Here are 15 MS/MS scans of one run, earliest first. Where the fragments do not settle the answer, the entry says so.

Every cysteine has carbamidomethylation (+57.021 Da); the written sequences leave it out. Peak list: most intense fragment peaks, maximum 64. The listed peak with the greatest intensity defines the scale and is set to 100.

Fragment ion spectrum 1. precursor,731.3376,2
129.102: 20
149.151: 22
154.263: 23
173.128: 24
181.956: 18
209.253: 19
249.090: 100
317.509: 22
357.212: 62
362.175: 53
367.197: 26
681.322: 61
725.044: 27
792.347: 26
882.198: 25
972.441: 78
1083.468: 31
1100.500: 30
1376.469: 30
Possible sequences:
1. M[+15.9949]TLQYQGEQYGK (prob. 0.90)
Bond coverage: 5 of 11
Fragment ions: 249.090 = b2; 972.441 = y8; 681.322 = y6; 362.175 = b3; 1083.468 = y9-NH3; 1100.500 = y9; 792.347 = y7-NH3; 367.197 = y3; 129.102 = y1-H2O

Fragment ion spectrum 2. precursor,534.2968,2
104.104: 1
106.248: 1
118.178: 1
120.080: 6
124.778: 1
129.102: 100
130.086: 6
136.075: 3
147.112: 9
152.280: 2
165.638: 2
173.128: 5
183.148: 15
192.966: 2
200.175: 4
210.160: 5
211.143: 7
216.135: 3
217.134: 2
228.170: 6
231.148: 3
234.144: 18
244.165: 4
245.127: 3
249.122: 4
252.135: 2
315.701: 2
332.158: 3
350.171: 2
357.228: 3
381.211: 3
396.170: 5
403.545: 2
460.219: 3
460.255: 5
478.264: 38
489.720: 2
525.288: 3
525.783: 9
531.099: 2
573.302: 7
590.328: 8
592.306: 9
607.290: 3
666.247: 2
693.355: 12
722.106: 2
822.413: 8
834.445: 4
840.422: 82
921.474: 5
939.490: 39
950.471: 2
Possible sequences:
1. KVFTNPFSK (prob. 0.99)
Bond coverage: 8 of 8
Fragment ions: 129.102 = y1-H2O; 840.422 = y7; 939.490 = y8; 478.264 = y4; 234.144 = y2; 693.355 = y6; 525.783 = p-NH3(2+); 147.112 = y1; 592.306 = y5; 822.413 = y7-H2O; 590.328 = b5; 573.302 = b5-NH3; 211.143 = b2-NH3; 120.080 = immonium F; 228.170 = b2; 130.086 = y1-NH3; 210.160 = b2-H2O; 921.474 = b8; 460.255 = y4-H2O; 834.445 = b7; 200.175 = a2; 249.122 = internal FT; 525.288 = p-H2O(2+); 381.211 = y3; 216.135 = y2-H2O; 460.219 = internal FTNP; 357.228 = b3-H2O; 245.127 = internal PF; 332.158 = internal PFS; 217.134 = internal PF-CO

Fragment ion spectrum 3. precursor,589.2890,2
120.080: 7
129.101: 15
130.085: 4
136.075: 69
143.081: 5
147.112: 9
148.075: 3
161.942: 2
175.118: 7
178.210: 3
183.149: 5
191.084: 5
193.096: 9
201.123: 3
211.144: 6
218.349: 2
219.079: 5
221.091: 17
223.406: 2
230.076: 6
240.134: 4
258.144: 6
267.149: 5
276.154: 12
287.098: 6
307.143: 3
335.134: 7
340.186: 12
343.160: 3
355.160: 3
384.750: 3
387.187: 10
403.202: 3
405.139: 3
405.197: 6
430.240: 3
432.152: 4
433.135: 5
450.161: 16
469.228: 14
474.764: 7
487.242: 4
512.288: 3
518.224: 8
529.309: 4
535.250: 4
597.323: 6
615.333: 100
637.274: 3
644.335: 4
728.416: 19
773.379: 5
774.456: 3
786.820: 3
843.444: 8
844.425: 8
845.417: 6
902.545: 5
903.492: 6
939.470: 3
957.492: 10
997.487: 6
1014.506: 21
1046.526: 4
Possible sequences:
1. YGNDIPLEEK (prob. 0.99)
Bond coverage: 8 of 9
Fragment ions: 615.333 = y5; 136.075 = immonium Y; 1014.506 = y9; 728.416 = y6; 221.091 = b2; 450.161 = b4; 129.101 = y1-H2O; 469.228 = internal PLEE; 340.186 = internal PLE; 276.154 = y2; 957.492 = y8; 387.187 = y3-H2O; 193.096 = a2; 147.112 = y1; 843.444 = y7; 335.134 = b3; 287.098 = internal GND; 597.323 = y5-H2O; 230.076 = internal ND; 405.197 = y3; 258.144 = y2-H2O; 211.144 = internal IP; 997.487 = y9-NH3; 773.379 = b7; 433.135 = b4-NH3; 183.149 = internal IP-CO; 130.085 = y1-NH3; 432.152 = b4-H2O; 939.470 = y8-H2O; 343.160 = internal NDI

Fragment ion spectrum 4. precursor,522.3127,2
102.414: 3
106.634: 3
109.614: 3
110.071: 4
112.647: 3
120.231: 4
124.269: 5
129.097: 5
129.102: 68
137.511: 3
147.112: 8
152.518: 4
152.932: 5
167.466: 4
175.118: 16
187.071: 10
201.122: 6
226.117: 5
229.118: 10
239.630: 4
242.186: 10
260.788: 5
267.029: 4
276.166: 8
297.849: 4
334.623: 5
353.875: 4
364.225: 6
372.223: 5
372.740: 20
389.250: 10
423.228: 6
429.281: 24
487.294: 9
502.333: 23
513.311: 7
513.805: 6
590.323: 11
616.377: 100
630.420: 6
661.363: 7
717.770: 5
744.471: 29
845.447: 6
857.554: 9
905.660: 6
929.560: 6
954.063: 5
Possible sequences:
1. ADLKNLLTR (prob. 0.99)
Bond coverage: 7 of 8
Fragment ions: 616.377 = y5; 744.471 = y6; 429.281 = y7(2+); 502.333 = y4; 372.740 = y6(2+); 175.118 = y1; 229.118 = internal DL; 389.250 = y3; 242.186 = internal LK; 187.071 = b2; 857.554 = y7; 276.166 = y2; 513.311 = p-H2O(2+); 364.225 = y6-NH3(2+); 201.122 = internal DL-CO; 372.223 = y3-NH3

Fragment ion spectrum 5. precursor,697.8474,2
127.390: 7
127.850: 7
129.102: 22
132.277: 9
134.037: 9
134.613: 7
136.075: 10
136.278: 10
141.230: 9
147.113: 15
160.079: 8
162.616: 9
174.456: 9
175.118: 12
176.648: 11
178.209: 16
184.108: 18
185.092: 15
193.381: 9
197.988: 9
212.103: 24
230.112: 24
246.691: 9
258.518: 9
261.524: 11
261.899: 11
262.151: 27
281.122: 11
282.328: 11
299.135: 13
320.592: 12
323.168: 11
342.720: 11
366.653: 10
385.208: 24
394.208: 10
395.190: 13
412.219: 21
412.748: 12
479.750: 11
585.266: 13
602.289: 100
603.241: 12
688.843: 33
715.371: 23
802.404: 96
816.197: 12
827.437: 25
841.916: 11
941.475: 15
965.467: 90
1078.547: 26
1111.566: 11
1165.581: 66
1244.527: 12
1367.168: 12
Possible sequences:
1. QTSLYSIPNESR (prob. 0.99)
Bond coverage: 8 of 11
Fragment ions: 602.289 = y5; 802.404 = y7; 965.467 = y8; 1165.581 = y10; 688.843 = p-H2O(2+); 262.151 = y2; 1078.547 = y9; 212.103 = b2-H2O; 230.112 = b2; 715.371 = y6; 412.219 = b4-H2O; 585.266 = y5-NH3; 299.135 = b3-H2O; 175.118 = y1; 136.075 = immonium Y

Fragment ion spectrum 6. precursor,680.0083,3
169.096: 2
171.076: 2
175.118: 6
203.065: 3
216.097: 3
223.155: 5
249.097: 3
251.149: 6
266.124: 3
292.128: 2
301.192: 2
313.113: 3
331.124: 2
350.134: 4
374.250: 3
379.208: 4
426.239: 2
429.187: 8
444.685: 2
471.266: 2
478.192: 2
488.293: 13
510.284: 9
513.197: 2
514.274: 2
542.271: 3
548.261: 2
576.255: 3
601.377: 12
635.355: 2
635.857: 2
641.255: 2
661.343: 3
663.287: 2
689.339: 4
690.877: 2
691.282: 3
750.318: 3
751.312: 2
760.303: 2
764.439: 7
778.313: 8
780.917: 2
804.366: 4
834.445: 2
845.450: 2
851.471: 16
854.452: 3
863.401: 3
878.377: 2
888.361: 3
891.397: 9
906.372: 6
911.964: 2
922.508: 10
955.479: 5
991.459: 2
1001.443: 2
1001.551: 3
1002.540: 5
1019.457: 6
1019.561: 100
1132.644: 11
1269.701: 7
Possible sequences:
1. GASDFYQHIPASYLNAKR (prob. 0.99)
Bond coverage: 15 of 17
Fragment ions: 1019.561 = y9; 851.471 = y7; 488.293 = y4; 601.377 = y5; 1132.644 = y10; 922.508 = y8; 510.284 = y9(2+); 429.187 = internal YQH; 764.439 = y6; 1269.701 = y11; 1019.457 = b9; 175.118 = y1; 906.372 = b8; 251.149 = internal HI; 1002.540 = y9-NH3; 223.155 = internal HI-CO; 955.479 = y16(2+); 350.134 = internal SDF; 379.208 = internal QHI; 216.097 = b3; 542.271 = internal YQHI; 854.452 = y14(2+); 576.255 = internal FYQH; 313.113 = b4-H2O; 1001.551 = y9-H2O; 374.250 = y3; 266.124 = internal QH; 203.065 = internal SD; 888.361 = b8-H2O; 331.124 = b4; 911.964 = y15(2+); 169.096 = internal PA; 690.877 = y12-NH3(2+); 471.266 = y4-NH3; 426.239 = y7(2+); 641.255 = b6; 845.450 = y14-H2O(2+); 301.192 = y5(2+); 991.459 = a9; 444.685 = b8-H2O(2+); 878.377 = a8; 780.917 = y13(2+); 635.857 = y11(2+) isotope; 1001.443 = b9-H2O; 478.192 = b5; 292.128 = internal YQ; 834.445 = y7-NH3; 513.197 = internal SDFY; 635.355 = y11(2+)

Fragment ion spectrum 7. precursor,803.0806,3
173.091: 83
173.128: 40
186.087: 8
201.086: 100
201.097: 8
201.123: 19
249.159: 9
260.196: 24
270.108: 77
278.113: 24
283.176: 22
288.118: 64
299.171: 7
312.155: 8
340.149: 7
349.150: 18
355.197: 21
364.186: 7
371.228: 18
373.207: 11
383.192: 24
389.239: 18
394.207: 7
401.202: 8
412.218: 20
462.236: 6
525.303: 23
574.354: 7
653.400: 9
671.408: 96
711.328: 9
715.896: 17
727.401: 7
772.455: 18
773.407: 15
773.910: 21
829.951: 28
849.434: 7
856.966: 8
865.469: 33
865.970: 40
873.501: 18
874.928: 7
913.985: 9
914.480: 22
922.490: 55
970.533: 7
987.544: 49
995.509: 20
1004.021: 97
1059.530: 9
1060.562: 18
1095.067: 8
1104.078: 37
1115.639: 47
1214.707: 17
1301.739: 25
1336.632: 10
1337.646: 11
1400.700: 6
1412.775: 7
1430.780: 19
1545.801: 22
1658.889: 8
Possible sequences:
1. AESLYNALDESVKNTTPGKEIK (prob. 0.99)
Bond coverage: 18 of 21
Fragment ions: 201.086 = b2; 1004.021 = y18(2+); 671.408 = y6; 173.091 = a2; 270.108 = b3-H2O; 288.118 = b3; 922.490 = y17(2+); 987.544 = y9; 1115.639 = y10; 173.128 = internal SL-CO; 865.970 = y16(2+) isotope; 1104.078 = y20(2+); 865.469 = y16(2+); 829.951 = y15(2+); 1301.739 = y12; 383.192 = b4-H2O; 278.113 = internal YN; 260.196 = y2; 525.303 = internal PGKEI; 1545.801 = y14; 283.176 = internal PGK; 773.910 = y14(2+) isotope; 995.509 = y18-NH3(2+); 412.218 = internal PGKE; 1430.780 = y13; 201.123 = internal SL; 772.455 = y7; 349.150 = internal YNA; 873.501 = y8; 389.239 = y3; 371.228 = y3-H2O; 1060.562 = y19(2+); 715.896 = y13(2+); 1214.707 = y11; 773.407 = y14(2+); 373.207 = a4; 653.400 = y6-H2O; 186.087 = internal NA; 401.202 = b4; 1095.067 = y20-H2O(2+); 1658.889 = y15; 299.171 = internal NAL; 574.354 = y5; 1412.775 = y13-H2O; 364.186 = internal SLY; 462.236 = internal LYNA

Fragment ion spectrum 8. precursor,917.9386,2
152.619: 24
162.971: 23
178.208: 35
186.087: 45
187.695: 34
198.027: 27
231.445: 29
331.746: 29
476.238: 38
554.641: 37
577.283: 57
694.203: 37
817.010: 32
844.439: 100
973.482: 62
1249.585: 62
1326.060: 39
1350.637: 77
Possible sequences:
1. EAANVTFEEPAVTEEAK (prob. 0.90)
Bond coverage: 6 of 16
Fragment ions: 844.439 = y8; 1350.637 = y12; 1249.585 = y11; 973.482 = y9; 577.283 = y5; 186.087 = internal AN; 476.238 = y4

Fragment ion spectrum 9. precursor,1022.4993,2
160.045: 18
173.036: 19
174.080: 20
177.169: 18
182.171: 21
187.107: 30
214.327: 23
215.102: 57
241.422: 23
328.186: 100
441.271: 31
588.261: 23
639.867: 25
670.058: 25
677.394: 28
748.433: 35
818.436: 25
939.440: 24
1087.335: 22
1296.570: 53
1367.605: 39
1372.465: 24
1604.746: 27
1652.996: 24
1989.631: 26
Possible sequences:
1. DVLIVHAAGNDGYNIDETK (prob. 0.90)
Bond coverage: 6 of 18
Fragment ions: 328.186 = b3; 215.102 = b2; 1296.570 = y12; 1367.605 = y13; 748.433 = b7; 441.271 = b4; 187.107 = a2; 677.394 = b6; 939.440 = y8

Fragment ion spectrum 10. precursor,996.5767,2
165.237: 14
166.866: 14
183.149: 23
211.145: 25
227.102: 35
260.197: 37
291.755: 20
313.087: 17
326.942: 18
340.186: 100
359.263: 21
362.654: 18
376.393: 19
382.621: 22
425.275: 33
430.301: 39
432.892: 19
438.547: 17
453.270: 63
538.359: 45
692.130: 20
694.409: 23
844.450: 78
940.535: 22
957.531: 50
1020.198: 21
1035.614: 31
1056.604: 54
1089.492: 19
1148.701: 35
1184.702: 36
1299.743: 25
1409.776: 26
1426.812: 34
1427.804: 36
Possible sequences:
1. LPELIQNKVIGQNDAVLK (prob. 0.99)
Bond coverage: 12 of 17
Fragment ions: 340.186 = b3; 844.450 = y8; 453.270 = b4; 1056.604 = y10; 957.531 = y9; 430.301 = y4; 260.197 = y2; 1427.804 = y13 isotope; 1184.702 = y11; 1148.701 = b10; 227.102 = internal PE; 1426.812 = y13; 425.275 = a4; 1035.614 = b9; 1409.776 = y13-NH3; 211.145 = b2; 694.409 = b6; 183.149 = a2; 359.263 = y3

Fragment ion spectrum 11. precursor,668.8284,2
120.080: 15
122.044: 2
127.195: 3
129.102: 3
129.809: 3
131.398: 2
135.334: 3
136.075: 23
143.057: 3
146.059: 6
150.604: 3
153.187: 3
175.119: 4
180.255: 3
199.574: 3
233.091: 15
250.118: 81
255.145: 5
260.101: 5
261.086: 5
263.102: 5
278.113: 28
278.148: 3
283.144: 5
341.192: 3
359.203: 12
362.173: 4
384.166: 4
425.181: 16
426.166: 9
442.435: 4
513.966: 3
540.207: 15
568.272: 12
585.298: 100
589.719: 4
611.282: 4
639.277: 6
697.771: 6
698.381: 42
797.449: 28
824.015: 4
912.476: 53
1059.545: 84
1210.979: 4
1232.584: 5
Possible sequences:
1. NYFDVIPESPR (prob. 0.99)
Bond coverage: 7 of 10
Fragment ions: 585.298 = y5; 1059.545 = y9; 250.118 = a2; 912.476 = y8; 698.381 = y6; 278.113 = b2; 797.449 = y7; 136.075 = immonium Y; 425.181 = b3; 540.207 = b4; 120.080 = immonium F; 359.203 = y3; 568.272 = y5-NH3; 426.166 = internal YFD; 639.277 = b5; 261.086 = b2-NH3; 255.145 = y2-NH3; 263.102 = internal FD; 260.101 = b2-H2O; 175.119 = y1; 362.173 = internal FDV; 611.282 = a5; 341.192 = y3-H2O

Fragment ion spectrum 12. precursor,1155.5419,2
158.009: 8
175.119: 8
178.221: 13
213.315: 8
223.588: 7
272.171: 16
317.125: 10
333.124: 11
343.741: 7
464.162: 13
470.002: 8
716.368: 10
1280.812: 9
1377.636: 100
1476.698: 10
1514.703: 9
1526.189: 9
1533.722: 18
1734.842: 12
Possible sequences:
1. M[+15.9949]NAMISLGVPYSAQDVENAQR (prob. 0.55)
2. MNAM[+15.9949]ISLGVPYSAQDVENAQR (prob. 0.35)
The site of the modification is ambiguous.
Fragment ions, assuming the first: 1377.636 = y12; 1533.722 = y14; 464.162 = b4; 333.124 = b3; 716.368 = y6; 1476.698 = y13; 317.125 = internal NAM; 175.119 = y1

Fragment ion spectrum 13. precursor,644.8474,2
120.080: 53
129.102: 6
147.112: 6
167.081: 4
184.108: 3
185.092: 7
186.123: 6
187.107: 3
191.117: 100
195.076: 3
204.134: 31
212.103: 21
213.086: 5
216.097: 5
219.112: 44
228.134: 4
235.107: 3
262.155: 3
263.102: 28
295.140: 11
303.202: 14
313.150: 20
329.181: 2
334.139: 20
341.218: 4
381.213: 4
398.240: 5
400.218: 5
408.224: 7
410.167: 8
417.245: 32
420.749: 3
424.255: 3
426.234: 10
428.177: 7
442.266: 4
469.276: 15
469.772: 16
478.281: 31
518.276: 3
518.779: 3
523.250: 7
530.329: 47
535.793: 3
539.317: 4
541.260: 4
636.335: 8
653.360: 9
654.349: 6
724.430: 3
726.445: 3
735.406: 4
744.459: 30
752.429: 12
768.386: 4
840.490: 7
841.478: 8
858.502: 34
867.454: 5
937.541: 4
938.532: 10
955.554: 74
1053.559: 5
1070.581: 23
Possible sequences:
1. AFDPNTILNVGK (prob. 0.99)
Bond coverage: 9 of 11
Fragment ions: 191.117 = a2; 955.554 = y9; 120.080 = immonium F; 530.329 = y5; 219.112 = b2; 858.502 = y8; 417.245 = y4; 478.281 = y9(2+); 204.134 = y2; 744.459 = y7; 263.102 = internal FD; 1070.581 = y10; 212.103 = internal PN; 313.150 = internal PNT; 334.139 = b3; 469.772 = y9-NH3(2+); 469.276 = y9-H2O(2+); 303.202 = y3; 295.140 = internal PNT-H2O; 426.234 = internal PNTI; 938.532 = y9-NH3; 653.360 = internal PNTILN; 841.478 = y8-NH3; 636.335 = p-NH3(2+); 428.177 = internal DPNT; 185.092 = internal DP-CO; 840.490 = y8-H2O; 147.112 = y1; 129.102 = y1-H2O; 186.123 = y2-H2O; 213.086 = internal DP; 400.218 = y4-NH3; 216.097 = internal NT; 1053.559 = y10-NH3; 937.541 = y9-H2O; 539.317 = internal PNTIL; 228.134 = internal LN; 341.218 = internal ILN; 442.266 = internal NTIL; 184.108 = internal PN-CO; 726.445 = y7-H2O; 235.107 = internal FD-CO; 535.793 = y10(2+); 420.749 = y8-H2O(2+); 187.107 = y2-NH3; 329.181 = internal NTI

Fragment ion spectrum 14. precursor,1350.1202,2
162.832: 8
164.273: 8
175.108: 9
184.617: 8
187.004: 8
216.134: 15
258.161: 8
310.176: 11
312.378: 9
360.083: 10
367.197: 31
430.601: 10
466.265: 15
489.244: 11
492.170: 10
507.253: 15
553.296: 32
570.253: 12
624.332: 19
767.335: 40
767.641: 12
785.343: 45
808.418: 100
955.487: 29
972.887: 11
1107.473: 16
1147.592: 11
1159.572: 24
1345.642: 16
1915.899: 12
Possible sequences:
1. YDGSSKFPTNEQWGFFPSASVGYK (prob. 0.90)
Bond coverage: 10 of 23
Fragment ions: 808.418 = y8; 785.343 = b7; 767.335 = b7-H2O; 553.296 = y5; 367.197 = y3; 955.487 = y9; 1159.572 = y11; 624.332 = y6; 1345.642 = y12; 216.134 = internal SK; 466.265 = y4; 570.253 = internal PTNEQ; 310.176 = y2; 492.170 = b5-H2O

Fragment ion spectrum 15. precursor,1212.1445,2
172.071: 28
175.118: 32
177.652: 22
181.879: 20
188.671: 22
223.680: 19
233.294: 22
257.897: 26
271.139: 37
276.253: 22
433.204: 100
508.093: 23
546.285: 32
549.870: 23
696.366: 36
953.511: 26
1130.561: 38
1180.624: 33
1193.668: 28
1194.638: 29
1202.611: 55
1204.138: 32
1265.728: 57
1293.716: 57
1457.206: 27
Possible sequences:
1. NGVQVDALRLNLPTGESLIGNDK (prob. 0.90)
Bond coverage: 7 of 22
Fragment ions: 433.204 = y4; 1265.728 = a12; 1293.716 = b12; 1130.561 = y11; 271.139 = b3; 1180.624 = b11; 546.285 = y5; 172.071 = b2; 953.511 = b9

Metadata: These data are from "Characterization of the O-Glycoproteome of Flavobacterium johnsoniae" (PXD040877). The sample was prepared from Flavobacterium johnsoniae UW101. Conditions of this sample: strain: UW101; extract: SDS-PAGE gel bands, trypsin digest. Peptides were produced with trypsin as the protease. Instrument = Orbitrap Fusion Lumos.